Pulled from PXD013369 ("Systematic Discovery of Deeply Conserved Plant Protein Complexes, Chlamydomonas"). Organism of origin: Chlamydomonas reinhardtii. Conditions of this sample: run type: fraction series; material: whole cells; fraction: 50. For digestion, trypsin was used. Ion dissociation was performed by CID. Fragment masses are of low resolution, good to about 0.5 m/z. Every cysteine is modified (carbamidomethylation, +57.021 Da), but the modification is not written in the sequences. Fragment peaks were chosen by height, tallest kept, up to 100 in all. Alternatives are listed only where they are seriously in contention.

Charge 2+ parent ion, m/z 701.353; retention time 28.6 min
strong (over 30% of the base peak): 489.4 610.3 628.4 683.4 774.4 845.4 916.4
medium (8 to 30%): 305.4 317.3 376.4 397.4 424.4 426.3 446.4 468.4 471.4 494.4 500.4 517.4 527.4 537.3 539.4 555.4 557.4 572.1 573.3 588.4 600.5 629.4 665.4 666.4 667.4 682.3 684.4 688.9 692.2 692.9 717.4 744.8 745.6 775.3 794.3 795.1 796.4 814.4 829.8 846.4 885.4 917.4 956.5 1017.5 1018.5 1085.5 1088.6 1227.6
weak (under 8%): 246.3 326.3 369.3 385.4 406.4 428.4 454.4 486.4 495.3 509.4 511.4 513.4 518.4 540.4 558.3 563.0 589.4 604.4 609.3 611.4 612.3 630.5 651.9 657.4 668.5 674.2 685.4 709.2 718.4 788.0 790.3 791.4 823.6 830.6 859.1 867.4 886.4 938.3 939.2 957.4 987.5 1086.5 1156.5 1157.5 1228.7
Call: LAEATAAGEAAEAAR (99%)
PTMs: none; Elemental formula: C57H96N18O23; Calculated mass: 1400.6896 Da; Bond coverage: 13 of 14; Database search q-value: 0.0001; Protein's organism: Chlamydomonas reinhardtii
Interpreted peaks: {"y2": 246.3, "y3": 317.3, "y4": 446.4, "y5": 517.4, "y6": 588.4, "y7": 717.4, "y8": 774.4, "y9": 845.4, "y10": 916.4, "y11": 1017.5, "y11^2": 509.4, "y12": 1088.6, "y13^2": 609.3, "b4": 385.4, "b5": 486.4, "b6": 557.4, "b7": 628.4, "b8": 685.4, "b9": 814.4, "b10": 885.4, "b11": 956.5, "b12": 1085.5, "b13": 1156.5, "b14": 1227.6, "b5-H2O": 468.4, "b6-H2O": 539.4, "b7-H2O": 610.3, "b8-H2O": 667.4, "b9-H2O": 796.4, "b10-H2O": 867.4, "a8": 657.4, "y5-NH3 or y11-H2O^2": 500.4, "y5 M+1": 518.4, "b6-H2O M+1": 540.4, "b6 M+1": 558.3, "y6 M+1": 589.4, "b7-H2O M+1": 611.4, "b7 M+1": 629.4, "b8-H2O M+1": 668.5, "y7 M+1": 718.4, "y8 M+1": 775.3, "y9 M+1": 846.4, "b10 M+1": 886.4, "y10 M+1": 917.4, "b11 M+1": 957.4, "y11 M+1": 1018.5, "b12 M+1": 1086.5, "b13 M+1": 1157.5, "b14 M+1": 1228.7}